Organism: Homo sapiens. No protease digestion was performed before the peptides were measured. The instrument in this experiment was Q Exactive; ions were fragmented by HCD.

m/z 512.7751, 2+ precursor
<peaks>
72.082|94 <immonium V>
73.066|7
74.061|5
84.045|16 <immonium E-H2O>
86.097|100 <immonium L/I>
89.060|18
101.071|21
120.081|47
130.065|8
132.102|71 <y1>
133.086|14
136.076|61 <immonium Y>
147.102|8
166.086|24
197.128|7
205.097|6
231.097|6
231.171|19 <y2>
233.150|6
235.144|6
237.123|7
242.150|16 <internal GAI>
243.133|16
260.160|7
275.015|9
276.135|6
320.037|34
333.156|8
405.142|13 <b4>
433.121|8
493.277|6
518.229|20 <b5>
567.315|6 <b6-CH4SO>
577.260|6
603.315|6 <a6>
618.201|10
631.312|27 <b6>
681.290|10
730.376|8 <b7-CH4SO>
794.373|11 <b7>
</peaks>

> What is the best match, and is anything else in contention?
1) M[Oxidation]EGAIIYVI	firm, 99%

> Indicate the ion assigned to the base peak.
That's immonium L/I at m/z 86.097, in other words the immonium ion of leucine or isoleucine.

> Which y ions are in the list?
y1 and y2.